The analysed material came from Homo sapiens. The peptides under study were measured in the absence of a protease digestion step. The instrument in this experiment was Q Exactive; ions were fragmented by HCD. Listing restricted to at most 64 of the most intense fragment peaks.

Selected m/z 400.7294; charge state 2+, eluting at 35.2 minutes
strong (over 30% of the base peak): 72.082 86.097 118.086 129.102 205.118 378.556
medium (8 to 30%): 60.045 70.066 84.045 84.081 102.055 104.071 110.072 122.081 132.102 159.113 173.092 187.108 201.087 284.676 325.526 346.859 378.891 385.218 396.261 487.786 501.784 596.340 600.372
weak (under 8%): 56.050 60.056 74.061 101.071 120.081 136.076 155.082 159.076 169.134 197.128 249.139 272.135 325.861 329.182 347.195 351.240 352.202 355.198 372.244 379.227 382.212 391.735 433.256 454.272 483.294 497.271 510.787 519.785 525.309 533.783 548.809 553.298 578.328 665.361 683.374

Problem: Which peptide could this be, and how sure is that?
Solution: AEKAPVSV
Estimated confidence: firm

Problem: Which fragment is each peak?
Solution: 72.082 = imm. V, 205.118 = y(2), 118.086 = y(1), 84.081 = imm. K-17, 70.066 = imm. P, 173.092 = a(2), 596.340 = b(6), 60.045 = imm. S, 600.372 = y(6), 201.087 = b(2), 84.045 = imm. E-18, 187.108 = y(2)-18, 102.055 = imm. E, 396.261 = int KAPV, 683.374 = b(7), 382.212 = b(4)-18, 497.271 = b(5), 329.182 = b(3), 249.139 = b(5)^2, 665.361 = b(7)-18, 355.198 = int APVS, 578.328 = b(6)-18

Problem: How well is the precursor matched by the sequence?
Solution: The calculated value is m/z 400.7293, and the resulting error is +0.3 ppm.

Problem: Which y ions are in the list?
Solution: y1, y2 and y6.